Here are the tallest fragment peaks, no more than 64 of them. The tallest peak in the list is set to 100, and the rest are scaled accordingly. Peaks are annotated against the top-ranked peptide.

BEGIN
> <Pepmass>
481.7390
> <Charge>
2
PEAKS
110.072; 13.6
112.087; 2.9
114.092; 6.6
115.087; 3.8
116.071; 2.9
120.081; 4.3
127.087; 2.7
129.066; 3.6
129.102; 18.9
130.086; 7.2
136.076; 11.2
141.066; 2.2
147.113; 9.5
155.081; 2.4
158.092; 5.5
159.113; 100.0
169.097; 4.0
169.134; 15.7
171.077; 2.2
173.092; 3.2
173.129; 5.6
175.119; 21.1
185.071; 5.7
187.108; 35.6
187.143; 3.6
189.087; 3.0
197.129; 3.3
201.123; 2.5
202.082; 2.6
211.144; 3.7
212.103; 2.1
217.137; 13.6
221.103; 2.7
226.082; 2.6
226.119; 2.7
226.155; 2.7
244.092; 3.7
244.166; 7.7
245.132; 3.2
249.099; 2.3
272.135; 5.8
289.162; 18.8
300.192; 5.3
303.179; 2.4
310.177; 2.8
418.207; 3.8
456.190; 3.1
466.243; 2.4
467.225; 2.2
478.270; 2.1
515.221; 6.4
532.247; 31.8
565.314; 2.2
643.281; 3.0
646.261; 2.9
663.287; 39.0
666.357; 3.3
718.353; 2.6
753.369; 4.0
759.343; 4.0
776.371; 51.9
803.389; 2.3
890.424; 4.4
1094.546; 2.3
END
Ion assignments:
175.12 y1
289.16 y2
418.21 y3
532.25 y4
663.29 y5
776.37 y6
187.11 b2
300.19 b3
158.09 y1-NH3
272.14 y2-NH3
515.22 y4-NH3
646.26 y5-NH3
759.34 y6-NH3
169.10 b2-H2O
159.11 a2
217.14 int(LM-CO)
226.08 int(NE-H2O)
244.09 int(NE)
245.13 int(LM)
112.09 Imm-R-NH3
Peptide matches:
  SVLMNENR: 99%
Modifications: none
Matched intensity: 64%
Neutral mass: 961.463 Da
Order not fixed by the main ion series: S1-V2

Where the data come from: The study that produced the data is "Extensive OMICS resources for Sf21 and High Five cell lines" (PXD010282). Species in the dataset: Spodoptera frugiperda and Trichoplusia ni. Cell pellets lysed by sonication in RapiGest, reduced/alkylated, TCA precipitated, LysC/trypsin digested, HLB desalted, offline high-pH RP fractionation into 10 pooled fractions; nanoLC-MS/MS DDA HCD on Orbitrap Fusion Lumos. The sample: strain: Sf21; material: cells; extract: tryptic peptides, high pH reversed-phase prefractionated; method: MaxQuant Andromeda peak list, HCD FTMS. The protein sample was treated with trypsin for digestion. Fragment peaks have been charge-reduced to 1+ wherever their charge could be determined.